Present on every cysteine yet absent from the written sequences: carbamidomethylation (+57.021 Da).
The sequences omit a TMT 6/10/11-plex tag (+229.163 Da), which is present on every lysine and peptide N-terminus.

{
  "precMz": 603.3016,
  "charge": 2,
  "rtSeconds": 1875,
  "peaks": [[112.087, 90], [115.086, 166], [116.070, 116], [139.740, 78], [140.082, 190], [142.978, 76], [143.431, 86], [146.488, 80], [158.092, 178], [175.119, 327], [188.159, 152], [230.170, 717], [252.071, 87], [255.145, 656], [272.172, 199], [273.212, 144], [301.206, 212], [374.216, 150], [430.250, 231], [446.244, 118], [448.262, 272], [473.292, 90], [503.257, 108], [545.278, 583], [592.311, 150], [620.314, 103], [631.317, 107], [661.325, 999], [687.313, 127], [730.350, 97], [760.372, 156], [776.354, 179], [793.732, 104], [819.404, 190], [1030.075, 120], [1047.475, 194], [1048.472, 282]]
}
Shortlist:
- AEN(+0.98)GTGSSPR	0.99
Elemental formula: C45[13C]4H81N14[15N]O20
Matched intensity: 60%
Bonds covered: 7 of 9
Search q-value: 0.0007
Taxon: Homo sapiens
Neutral mass: 1204.589 Da
Peak labels:
m/z 112.087: immonium R-NH3
m/z 158.092: y(1)-NH3+
m/z 175.119: y(1)+
m/z 230.170: tag ion
m/z 255.145: y(2)-NH3+
m/z 272.172: y(2)+
m/z 273.212: a(1)+
m/z 301.206: b(1)+
m/z 430.250: b(2)+
m/z 503.257: y(5)+
m/z 545.278: b(3)+
m/z 661.325: y(7)+
m/z 760.372: b(6)+
m/z 776.354: y(8)+

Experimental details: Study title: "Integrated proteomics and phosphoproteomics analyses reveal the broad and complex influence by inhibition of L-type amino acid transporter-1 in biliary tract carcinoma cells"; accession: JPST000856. The specimen is from Homo sapiens. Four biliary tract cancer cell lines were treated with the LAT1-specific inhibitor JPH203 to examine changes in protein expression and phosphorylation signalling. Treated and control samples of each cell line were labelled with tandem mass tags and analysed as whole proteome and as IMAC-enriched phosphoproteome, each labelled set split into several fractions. Sample conditions: strain: KKU-213; material: biliary tract cancer cells; extract: whole proteome. The protease used was trypsin. Mass spectrometer: Q Exactive.